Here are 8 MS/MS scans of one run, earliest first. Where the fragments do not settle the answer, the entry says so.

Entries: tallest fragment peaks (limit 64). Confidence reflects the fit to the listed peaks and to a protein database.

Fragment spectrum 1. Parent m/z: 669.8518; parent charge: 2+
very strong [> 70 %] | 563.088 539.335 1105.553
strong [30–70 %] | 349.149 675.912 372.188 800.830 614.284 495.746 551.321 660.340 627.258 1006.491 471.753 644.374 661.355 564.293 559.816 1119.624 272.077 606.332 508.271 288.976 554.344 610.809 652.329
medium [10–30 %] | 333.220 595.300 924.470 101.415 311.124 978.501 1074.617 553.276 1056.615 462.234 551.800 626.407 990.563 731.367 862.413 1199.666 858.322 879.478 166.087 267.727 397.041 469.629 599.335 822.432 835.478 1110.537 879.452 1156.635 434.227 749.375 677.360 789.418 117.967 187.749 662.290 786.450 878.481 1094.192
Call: YGQLKSGGSQVKS - highly likely, 90%
Labelled peaks: 333.22 y3, 349.15 b3, 372.19 internal GSQV, 462.23 b4, 553.28 b11^2, 559.82 y11^2, 660.34 b6-NH3, 677.36 b6, 731.37 y8-H2O, 749.38 y8, 978.50 a10, 990.56 y10, 1006.49 b10, 1105.55 b11

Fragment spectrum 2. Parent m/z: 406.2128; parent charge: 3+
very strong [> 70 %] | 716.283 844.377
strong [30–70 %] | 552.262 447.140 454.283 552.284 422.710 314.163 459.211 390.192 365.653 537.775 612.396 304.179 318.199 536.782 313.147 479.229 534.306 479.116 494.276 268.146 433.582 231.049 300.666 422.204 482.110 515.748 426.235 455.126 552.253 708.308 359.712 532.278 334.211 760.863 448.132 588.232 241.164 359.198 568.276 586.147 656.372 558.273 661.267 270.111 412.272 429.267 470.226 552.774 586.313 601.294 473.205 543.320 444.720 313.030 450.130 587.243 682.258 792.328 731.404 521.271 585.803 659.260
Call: no reliable match

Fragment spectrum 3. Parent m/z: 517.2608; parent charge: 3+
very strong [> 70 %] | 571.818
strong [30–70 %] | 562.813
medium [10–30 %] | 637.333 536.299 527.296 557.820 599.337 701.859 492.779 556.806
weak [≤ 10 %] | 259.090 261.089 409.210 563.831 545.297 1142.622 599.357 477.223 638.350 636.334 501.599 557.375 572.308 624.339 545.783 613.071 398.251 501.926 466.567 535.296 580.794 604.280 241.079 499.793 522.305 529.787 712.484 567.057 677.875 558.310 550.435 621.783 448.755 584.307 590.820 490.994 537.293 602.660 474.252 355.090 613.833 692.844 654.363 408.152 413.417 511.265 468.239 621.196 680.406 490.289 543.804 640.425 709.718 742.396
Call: IKIRAGGSGSGSAMEE - highly likely, 90%
Labelled peaks: 259.09 y2-H2O, 261.09 internal ME, 398.25 internal IRAG, 492.78 b11^2, 511.27 p-H2O^3, 527.30 b12-H2O^2, 536.30 b12^2, 562.81 b13-H2O^2, 571.82 b13^2, 637.33 b14^2, 692.84 b15-H2O^2, 701.86 b15^2, 1142.62 b13

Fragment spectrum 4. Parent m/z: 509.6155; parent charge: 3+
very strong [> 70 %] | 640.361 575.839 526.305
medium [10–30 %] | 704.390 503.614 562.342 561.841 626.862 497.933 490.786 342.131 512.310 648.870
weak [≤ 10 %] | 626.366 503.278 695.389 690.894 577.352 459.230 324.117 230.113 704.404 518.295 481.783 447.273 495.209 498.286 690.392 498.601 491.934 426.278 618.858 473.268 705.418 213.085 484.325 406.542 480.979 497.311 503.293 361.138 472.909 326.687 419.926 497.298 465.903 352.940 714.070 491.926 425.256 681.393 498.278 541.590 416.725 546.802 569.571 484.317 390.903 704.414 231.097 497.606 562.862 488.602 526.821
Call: ARVREPAISAVEQT - highly likely, 90%
Labelled peaks: 230.11 y2-H2O, 231.10 y2-NH3, 447.27 b8^2, 481.78 b9-H2O^2, 490.79 b9^2, 503.61 p-H2O^3, 526.31 b10^2, 575.84 b11^2, 640.36 b12^2, 695.39 b13-H2O^2, 704.39 b13^2

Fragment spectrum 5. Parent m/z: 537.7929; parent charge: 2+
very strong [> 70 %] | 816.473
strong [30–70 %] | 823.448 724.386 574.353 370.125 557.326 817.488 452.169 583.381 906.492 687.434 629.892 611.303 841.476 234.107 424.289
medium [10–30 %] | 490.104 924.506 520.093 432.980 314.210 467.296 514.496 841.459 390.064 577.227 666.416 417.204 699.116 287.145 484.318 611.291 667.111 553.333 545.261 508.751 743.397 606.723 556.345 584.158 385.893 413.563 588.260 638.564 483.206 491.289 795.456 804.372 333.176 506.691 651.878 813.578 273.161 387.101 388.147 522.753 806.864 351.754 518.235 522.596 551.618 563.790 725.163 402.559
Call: EEELKIVTN - highly likely, 90%
Labelled peaks: 234.11 y2, 333.18 y3, 370.13 b3-H2O, 483.21 b4-H2O, 556.35 y5-H2O, 557.33 y5-NH3, 574.35 y5, 611.30 b5-H2O, 687.43 y6, 724.39 b6-H2O, 816.47 y7, 823.45 b7-H2O, 841.46 b7, 924.51 b8-H2O

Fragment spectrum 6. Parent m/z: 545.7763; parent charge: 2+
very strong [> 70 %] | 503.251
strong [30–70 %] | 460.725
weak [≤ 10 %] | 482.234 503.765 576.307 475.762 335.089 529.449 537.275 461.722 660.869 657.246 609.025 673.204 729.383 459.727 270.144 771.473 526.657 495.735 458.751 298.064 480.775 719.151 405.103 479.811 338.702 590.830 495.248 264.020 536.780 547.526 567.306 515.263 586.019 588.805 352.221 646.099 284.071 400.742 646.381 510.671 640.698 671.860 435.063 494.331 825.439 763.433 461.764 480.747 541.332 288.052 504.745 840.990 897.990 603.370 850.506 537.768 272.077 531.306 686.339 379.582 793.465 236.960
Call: unidentified

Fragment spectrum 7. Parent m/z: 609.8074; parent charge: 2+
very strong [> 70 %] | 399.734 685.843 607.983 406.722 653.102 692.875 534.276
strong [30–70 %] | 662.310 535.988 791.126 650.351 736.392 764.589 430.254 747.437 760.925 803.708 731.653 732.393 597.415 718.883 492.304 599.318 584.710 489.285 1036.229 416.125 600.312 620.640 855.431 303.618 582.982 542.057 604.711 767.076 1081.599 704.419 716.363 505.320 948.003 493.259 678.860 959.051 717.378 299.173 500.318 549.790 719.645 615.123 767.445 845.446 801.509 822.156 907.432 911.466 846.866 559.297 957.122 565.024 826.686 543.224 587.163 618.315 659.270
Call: unassigned

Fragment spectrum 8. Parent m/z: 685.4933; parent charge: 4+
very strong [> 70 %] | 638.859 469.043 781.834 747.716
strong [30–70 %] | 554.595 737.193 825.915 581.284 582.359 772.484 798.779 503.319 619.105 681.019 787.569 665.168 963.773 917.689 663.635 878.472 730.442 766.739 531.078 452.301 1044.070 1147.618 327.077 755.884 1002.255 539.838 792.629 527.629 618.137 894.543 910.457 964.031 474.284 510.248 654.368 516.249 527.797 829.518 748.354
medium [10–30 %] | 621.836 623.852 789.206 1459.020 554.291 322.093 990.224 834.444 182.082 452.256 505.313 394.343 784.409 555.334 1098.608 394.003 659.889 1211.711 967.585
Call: unassigned

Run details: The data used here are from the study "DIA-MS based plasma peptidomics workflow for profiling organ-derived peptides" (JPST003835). The sample analysed here came from Mus musculus. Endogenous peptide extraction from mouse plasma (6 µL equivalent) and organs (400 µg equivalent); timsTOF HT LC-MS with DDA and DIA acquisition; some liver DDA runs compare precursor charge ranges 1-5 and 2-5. The sample: material: muscle; extract: endogenous peptide extract. No digest: the peptides were measured without adding a protease. The experiment used timsTOF HT as its mass spectrometer.